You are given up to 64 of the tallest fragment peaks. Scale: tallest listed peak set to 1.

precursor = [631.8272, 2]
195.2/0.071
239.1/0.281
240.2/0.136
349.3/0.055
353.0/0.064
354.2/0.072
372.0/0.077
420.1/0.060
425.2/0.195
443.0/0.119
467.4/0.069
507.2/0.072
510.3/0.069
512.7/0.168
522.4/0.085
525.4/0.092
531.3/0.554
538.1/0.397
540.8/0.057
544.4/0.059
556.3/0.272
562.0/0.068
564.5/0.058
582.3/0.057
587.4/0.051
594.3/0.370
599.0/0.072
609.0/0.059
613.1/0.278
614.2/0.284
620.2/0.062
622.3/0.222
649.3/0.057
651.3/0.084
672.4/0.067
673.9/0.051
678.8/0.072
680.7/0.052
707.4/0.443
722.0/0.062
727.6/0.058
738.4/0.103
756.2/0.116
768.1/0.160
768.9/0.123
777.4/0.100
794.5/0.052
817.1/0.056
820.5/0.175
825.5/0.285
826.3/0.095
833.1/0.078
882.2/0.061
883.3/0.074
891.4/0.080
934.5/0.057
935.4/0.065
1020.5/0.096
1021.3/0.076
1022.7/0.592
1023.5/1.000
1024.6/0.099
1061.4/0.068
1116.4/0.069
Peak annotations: y3 +DSK = 349.3, y4 +A = 420.1, y5 +S = 507.2, y6 +S = 594.3, y7 +I = 707.4, y8 +I = 820.5, y9 +A = 891.4, y10 +E = 1020.5, b3 +ELE = 372.0, b4 +A = 443.0, b5 +I = 556.3, b4-H2O = 425.2, b5-H2O = 538.1, b6-H2O = 651.3, b7-H2O = 738.4, b8-H2O = 825.5
Best candidate: ELEAIISSADSK
Certainty: near certain
Lower-ranked matches: none close
Share of listed intensity explained: 31%
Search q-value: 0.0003
Measured neutral mass: 1261.640 Da

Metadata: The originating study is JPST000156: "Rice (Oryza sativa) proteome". Organism of origin: Oryza sativa. Sample details: material: undifferentiated cultured cells; extract: tryptic digest. The enzyme used for digestion was trypsin. Data were collected on LTQ Orbitrap. Fragment m/z values are accurate only to about 0.5.